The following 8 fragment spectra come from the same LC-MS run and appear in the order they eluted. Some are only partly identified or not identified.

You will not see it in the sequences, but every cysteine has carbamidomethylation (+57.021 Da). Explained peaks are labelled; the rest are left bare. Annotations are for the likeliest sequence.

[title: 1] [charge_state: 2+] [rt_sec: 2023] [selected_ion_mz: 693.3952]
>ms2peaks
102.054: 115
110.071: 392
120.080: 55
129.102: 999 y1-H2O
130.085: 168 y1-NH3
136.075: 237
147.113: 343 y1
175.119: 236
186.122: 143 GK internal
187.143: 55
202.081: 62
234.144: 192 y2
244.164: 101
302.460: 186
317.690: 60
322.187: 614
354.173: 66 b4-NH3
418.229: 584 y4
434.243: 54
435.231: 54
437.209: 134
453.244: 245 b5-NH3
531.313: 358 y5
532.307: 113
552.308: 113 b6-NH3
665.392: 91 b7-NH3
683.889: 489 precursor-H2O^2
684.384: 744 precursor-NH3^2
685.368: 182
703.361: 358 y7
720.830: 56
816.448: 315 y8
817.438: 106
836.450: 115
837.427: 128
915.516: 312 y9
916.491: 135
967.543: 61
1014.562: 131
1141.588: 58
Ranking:
1. QGGKVVIGDLPSSK isolated at M+1 [99%]
Mods: none
Bonds covered: 7 of 13
Measured neutral mass: 1384.776 Da (M+1 peak)
Order not shown by the fragments: Q1-V5, G8-D9, P11-S12

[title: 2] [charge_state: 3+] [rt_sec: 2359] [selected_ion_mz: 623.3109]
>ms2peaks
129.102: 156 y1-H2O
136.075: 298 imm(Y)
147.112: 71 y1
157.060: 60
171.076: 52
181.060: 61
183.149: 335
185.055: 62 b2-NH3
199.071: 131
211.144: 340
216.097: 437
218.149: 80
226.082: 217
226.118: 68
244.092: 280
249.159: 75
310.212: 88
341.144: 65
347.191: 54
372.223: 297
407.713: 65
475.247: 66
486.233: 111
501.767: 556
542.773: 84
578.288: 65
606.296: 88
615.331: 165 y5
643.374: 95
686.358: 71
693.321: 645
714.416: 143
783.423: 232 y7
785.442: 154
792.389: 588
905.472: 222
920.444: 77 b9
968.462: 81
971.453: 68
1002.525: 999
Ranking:
1. SNAKPSTYAYPAPLEEK isolated at M+2 [50%]
2. SN(deam)AKPSTYAYPAPLEEK isolated at M+1 [35%]
A deamidated peptide is hard to tell from a heavier isotope of the unmodified one.
Measured neutral mass: 1866.911 Da (M+2 peak)

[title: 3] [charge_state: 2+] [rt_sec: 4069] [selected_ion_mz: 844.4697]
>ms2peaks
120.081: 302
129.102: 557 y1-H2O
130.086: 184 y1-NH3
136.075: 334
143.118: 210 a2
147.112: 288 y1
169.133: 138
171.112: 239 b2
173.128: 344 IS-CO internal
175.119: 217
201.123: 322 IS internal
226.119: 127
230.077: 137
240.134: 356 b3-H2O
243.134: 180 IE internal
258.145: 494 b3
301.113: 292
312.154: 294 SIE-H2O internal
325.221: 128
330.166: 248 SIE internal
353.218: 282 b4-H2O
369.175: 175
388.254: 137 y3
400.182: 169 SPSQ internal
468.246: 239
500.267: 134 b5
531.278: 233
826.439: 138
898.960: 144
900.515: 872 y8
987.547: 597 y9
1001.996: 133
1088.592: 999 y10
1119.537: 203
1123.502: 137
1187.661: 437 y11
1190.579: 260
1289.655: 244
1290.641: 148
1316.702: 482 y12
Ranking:
1. GISIEVTSPSQSLLQK isolated at M+1 [99%]
Mods: none
Bonds covered: 9 of 15
Measured neutral mass: 1686.925 Da (M+1 peak)
Order not shown by the fragments: G1-I2, P9-L13, L14-Q15

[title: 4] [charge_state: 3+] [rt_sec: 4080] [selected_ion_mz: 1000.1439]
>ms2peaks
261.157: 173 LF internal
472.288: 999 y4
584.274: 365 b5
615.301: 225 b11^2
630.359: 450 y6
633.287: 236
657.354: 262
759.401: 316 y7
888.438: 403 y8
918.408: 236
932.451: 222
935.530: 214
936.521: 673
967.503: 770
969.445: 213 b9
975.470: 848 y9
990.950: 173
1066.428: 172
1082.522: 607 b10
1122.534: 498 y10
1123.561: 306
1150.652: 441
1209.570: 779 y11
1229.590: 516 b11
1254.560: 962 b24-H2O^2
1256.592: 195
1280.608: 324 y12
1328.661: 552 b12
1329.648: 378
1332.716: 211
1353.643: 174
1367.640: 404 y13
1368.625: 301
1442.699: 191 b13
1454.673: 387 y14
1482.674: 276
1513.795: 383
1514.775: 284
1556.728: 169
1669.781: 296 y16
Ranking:
1. DRQPSPNSSLFVNTSSASFSEEGTPSLR isolated at M+1 [99%]
Mods: none
Bonds covered: 16 of 27
Measured neutral mass: 2997.410 Da (M+1 peak)
Order not shown by the fragments: D1-S5, P6-S9, G23-T24, P25-R28

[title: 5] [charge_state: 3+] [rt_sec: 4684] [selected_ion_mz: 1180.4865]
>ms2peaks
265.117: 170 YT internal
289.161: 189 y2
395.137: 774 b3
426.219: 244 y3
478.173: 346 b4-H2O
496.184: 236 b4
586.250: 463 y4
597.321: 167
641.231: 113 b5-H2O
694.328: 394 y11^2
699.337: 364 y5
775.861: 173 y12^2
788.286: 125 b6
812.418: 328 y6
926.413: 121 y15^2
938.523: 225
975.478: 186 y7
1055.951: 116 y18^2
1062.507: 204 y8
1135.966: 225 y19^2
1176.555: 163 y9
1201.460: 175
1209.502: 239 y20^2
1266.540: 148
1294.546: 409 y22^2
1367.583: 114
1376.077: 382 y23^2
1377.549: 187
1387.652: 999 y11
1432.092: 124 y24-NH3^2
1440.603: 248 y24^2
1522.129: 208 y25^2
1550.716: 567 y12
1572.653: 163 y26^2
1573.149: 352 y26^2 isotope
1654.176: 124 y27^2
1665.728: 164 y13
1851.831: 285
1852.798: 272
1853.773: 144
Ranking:
1. CAYTYEYGLFCGSDGEDYPNNSYLLCHNR isolated at M+1 [99%]
Mods: only the fixed ones
Bonds covered: 21 of 28
Measured neutral mass: 3538.438 Da (M+1 peak)
Order not shown by the fragments: C1-A2, G8-L9, G12-D14, G15-E16, P19-N20, N28-R29

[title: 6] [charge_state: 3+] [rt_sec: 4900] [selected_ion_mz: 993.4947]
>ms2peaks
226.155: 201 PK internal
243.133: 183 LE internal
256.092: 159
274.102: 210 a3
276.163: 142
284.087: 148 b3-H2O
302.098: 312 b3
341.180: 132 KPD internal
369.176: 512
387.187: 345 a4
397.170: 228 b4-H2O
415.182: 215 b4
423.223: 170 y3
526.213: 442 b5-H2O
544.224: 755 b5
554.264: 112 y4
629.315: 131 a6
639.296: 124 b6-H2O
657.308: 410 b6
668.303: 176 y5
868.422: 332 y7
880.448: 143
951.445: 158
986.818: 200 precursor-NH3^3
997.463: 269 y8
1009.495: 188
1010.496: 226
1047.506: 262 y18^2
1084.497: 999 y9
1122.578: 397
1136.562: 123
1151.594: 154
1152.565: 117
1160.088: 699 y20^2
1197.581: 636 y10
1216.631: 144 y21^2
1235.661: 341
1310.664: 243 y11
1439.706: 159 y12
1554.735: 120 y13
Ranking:
1. EGDLEIPKPDKAQDELLSESLNMFEK isolated at M+3 [99%]
Mods: none
Bonds covered: 15 of 25
Measured neutral mass: 2977.462 Da (M+3 peak)
Order not shown by the fragments: E1-D3, P7-K8, P9-Q13, S20-L21, F24-K26

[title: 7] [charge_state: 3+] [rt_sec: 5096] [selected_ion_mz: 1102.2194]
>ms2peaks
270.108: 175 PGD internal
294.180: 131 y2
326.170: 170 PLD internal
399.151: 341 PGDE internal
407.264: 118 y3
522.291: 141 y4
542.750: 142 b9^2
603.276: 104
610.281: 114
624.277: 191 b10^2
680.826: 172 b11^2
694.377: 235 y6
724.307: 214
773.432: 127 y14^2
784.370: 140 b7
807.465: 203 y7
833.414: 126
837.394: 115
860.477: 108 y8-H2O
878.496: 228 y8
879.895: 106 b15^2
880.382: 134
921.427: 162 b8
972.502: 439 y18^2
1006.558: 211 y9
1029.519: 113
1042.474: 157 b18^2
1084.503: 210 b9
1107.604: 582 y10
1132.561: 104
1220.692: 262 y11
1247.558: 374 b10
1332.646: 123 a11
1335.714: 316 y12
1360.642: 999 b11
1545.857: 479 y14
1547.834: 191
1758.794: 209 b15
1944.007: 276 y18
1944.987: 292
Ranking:
1. GHNFTVQHYYLPGDEPLDITQALTADLFK isolated at M+1 [99%]
Mods: none
Bonds covered: 16 of 28
Measured neutral mass: 3303.636 Da (M+1 peak)
Order not shown by the fragments: G1-Q7, P12-E15, P16-L17, T24-A25, F28-K29

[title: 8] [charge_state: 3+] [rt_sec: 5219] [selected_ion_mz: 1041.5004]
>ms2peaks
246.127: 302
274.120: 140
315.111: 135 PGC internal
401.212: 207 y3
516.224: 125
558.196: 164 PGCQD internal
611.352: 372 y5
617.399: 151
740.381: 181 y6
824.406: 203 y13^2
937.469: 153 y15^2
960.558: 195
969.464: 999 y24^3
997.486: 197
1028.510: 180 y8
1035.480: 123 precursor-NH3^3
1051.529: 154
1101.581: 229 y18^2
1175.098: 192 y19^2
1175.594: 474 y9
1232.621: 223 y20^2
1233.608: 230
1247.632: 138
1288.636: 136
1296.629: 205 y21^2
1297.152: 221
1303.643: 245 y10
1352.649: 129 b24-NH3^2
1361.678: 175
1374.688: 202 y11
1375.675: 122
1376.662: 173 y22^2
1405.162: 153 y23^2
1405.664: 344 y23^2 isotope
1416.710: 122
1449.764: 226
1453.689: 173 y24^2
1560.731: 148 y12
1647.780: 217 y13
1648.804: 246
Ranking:
1. GGTPGCQDFTNLLLSWAQFCKEPLPER isolated at M+1 [99%]
Mods: only the fixed ones
Bonds covered: 17 of 26
Measured neutral mass: 3121.479 Da (M+1 peak)
Order not shown by the fragments: G1-T3, T10-L12, C20-K21, P23-L24, P25-R27

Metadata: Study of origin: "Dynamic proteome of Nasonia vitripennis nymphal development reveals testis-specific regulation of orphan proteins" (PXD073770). The sample analysed here came from Nasonia vitripennis. Proteins were cut into peptides with trypsin. Analysis was carried out on Q Exactive HF.